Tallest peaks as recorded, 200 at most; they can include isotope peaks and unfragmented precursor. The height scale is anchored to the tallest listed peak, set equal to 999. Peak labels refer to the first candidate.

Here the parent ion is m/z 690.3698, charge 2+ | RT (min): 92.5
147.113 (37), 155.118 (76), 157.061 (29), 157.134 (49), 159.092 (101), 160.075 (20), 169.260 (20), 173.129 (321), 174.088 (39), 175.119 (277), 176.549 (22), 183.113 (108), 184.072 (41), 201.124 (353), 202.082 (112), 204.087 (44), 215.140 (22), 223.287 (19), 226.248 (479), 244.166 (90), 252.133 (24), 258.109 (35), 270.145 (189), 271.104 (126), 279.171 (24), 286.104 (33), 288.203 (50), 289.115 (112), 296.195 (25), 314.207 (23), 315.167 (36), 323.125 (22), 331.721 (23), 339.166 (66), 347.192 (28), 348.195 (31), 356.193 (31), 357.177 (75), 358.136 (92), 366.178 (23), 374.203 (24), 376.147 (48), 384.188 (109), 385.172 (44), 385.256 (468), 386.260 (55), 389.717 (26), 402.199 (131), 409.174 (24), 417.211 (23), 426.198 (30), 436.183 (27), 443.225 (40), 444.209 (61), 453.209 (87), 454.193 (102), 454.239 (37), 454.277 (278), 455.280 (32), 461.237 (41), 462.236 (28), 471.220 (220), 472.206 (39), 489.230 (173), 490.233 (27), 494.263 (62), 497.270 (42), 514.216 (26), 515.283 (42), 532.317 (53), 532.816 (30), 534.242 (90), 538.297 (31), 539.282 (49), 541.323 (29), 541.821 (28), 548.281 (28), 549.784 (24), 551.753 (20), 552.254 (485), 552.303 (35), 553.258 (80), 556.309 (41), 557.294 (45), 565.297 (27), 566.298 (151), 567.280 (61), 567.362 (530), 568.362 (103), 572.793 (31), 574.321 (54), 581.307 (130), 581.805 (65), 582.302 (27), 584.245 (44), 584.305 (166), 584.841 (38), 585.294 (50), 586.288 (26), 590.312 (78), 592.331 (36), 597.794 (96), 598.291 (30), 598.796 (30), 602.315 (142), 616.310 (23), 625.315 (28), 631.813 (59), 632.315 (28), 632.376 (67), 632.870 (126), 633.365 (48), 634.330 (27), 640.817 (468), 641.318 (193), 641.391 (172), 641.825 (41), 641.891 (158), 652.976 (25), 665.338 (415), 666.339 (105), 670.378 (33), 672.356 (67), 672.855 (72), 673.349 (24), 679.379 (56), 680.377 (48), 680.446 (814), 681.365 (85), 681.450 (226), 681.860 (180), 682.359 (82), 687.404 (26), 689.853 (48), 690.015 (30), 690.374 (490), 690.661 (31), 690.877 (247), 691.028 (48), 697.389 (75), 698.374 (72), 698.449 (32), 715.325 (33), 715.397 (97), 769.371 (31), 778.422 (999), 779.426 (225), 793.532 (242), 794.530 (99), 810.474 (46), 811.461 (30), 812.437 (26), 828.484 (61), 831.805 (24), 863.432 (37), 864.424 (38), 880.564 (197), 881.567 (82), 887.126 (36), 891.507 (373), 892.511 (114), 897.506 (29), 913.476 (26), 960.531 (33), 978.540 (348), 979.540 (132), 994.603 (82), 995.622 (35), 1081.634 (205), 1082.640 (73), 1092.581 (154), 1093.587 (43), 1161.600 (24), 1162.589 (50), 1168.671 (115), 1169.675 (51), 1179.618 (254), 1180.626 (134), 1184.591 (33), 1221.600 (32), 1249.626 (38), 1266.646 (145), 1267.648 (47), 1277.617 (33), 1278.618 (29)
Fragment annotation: 175.119 = y1 +R, 288.203 = y2 +I, 385.256 = y3 +P, 552.254 = y4 +S(+79.97), 665.338 = y5 +L, 778.422 = y6 +L, 389.717 = y6^2+, 891.507 = y7 +I, 978.540 = y8 +S, 1092.581 = y9 +N, 1179.618 = y10 +S, 590.312 = y10^2+, 1266.646 = y11 +S, 201.124 = b2 +LS, 402.199 = b4 +SN, 489.230 = b5 +S, 602.315 = b6 +I, 715.397 = b7 +L, 828.484 = b8 +L, 454.277 = y4-H3PO4, 534.242 = y4-H2O, 567.362 = y5-H3PO4, 680.446 = y6-H3PO4, 793.532 = y7-H3PO4, 880.564 = y8-H3PO4, 960.531 = y8-H2O, 994.603 = y9-H3PO4, 1081.634 = y10-H3PO4, 1161.600 = y10-H2O, 1162.589 = y10-NH3, 541.323 = y10-H3PO4^2+, 581.307 = y10-H2O^2+, 1168.671 = y11-H3PO4, 1249.626 = y11-NH3, 584.841 = y11-H3PO4^2+, 625.315 = y11-NH3^2+, 183.113 = b2-H2O, 270.145 = b3-H2O, 384.188 = b4-H2O, 385.172 = b4-NH3, 471.220 = b5-H2O, 472.206 = b5-NH3, 584.305 = b6-H2O, 585.294 = b6-NH3, 697.389 = b7-H2O, 698.374 = b7-NH3, 810.474 = b8-H2O, 811.461 = b8-NH3, 897.506 = b9-H3PO4, 173.129 = a2, 374.203 = a4, 461.237 = a5, 574.321 = a6, 687.404 = a7, 681.365 = precursor-H2O^2+, 681.860 = precursor-NH3^2+, 174.088 = int. SN-CO, 184.072 = int. SN-H2O, 202.082 = int. SN, 271.104 = int. SSN-H2O, 289.115 = int. SSN, 296.195 = int. SIL-H2O, 314.207 = int. SIL, 315.167 = int. NSI, 376.147 = int. SSNS, 386.260 = y3 isotope, 455.280 = y4-H3PO4 isotope, 490.233 = b5 isotope, 541.821 = y10-H3PO4^2+ isotope, 553.258 = y4 isotope, 568.362 = y5-H3PO4 isotope, 581.805 = y10-H2O^2+ isotope, 582.302 = y10-H2O^2+ 2nd isotope, 666.339 = y5 isotope, 681.450 = y6-H3PO4 isotope, 682.359 = precursor-NH3^2+ isotope, 779.426 = y6 isotope, 794.530 = y7-H3PO4 isotope, 881.567 = y8-H3PO4 isotope, 892.511 = y7 isotope, 979.540 = y8 isotope, 1082.640 = y10-H3PO4 isotope, 1093.587 = y9 isotope, 1169.675 = y11-H3PO4 isotope, 1180.626 = y10 isotope, 1267.648 = y11 isotope
Proposed peptides:
1. LSSNSILLS(+79.97)PIR (firm)
Monoisotopic mass: 1378.7221 Da; Precursor error: +2.1 ppm; Neutral mass: 1378.725 Da

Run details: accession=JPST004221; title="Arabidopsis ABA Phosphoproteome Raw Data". The analysed material came from Arabidopsis thaliana. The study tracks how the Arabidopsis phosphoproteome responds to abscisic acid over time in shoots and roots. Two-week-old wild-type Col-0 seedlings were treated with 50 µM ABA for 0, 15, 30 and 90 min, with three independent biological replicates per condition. The sample: strain: Col-0; genotype: wild type; material: root; treatment: abscisic acid (ABA); dose: 50 µM; time: 0 min; extract: phosphopeptide enrichment (HAMMOC). Proteolytic enzyme: trypsin. Run on Q Exactive, fragmented with HCD.